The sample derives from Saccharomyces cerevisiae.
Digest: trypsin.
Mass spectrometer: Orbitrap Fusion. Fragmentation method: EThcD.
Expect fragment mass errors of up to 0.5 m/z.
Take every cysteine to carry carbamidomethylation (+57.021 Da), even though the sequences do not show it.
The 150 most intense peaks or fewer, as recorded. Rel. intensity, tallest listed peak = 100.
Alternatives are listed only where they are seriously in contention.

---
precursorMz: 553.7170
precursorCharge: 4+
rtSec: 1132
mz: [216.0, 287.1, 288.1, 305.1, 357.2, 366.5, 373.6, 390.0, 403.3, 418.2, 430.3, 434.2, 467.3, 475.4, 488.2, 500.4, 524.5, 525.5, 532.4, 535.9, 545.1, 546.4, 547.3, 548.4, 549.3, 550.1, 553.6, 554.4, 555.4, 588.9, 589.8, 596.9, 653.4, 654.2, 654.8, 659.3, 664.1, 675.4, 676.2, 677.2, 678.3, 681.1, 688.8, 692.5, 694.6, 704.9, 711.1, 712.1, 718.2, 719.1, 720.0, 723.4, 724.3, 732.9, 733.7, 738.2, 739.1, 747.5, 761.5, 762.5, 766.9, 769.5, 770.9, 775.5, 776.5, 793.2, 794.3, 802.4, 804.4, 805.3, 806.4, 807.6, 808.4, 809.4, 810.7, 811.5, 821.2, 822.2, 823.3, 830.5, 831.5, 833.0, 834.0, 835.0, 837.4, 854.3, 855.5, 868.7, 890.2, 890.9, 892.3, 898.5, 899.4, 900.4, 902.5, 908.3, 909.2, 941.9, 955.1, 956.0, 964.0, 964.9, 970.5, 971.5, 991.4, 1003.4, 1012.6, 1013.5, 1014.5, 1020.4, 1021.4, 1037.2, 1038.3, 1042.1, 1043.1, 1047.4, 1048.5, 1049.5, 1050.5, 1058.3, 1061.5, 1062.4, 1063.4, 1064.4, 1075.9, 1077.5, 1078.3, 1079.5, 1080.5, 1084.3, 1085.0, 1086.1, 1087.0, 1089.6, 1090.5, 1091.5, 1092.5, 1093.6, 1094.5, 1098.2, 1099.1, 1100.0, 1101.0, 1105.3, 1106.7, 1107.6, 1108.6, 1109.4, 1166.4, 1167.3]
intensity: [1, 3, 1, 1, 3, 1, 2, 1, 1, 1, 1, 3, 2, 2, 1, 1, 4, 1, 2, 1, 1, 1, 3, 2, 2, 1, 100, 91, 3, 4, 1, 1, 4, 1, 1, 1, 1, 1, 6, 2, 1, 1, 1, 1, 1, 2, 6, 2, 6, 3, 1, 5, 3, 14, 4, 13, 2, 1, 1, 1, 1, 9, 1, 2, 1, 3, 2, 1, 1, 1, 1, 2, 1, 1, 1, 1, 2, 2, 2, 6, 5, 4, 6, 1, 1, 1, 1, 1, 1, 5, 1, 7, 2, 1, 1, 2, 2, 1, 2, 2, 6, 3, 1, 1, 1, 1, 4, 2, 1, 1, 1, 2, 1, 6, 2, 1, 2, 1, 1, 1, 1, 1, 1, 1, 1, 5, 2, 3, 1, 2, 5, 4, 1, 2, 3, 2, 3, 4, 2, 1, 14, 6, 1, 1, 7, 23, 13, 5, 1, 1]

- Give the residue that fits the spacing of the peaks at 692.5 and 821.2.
  Between the peaks lies a gap of 128.7, matching glutamate (E), for which the residue mass is 129.0.

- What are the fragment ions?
  769.5 is c13^2 | 1042.1 is c17^2 | 834.0 is c14^2 | 964.0 is c16^2 | 711.1 is z11^2 | 676.2 is z5 | 653.4 is z10^2 | 588.9 is z9^2 | 1012.6 is z16^2 | 833.0 is z13^2 | 547.3 is z4 | 793.2 is c7 | 434.2 is c4 | 287.1 is z2 | 908.3 is c8 | 775.5 is z12^2 | 549.3 is c5 | 1037.2 is c9 | 821.2 is y6 | 704.9 is c12^2 | 418.2 is z3 | 805.3 is z6 | 692.5 is y5 | 305.1 is c3 | 664.1 is c6 | 1166.4 is c10 | 1047.4 is z8

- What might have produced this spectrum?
  1. DGDEDDEDEENKEEEMRK [confident]

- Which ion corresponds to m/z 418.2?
  m/z 418.2 is identified as z3, representing the last 3 residues (MRK), charge 1+.

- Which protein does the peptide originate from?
  Ribosomal RNA-processing protein 1 (RRP1, P35178), residues 187 to 204.

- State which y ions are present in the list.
  y5 and y6.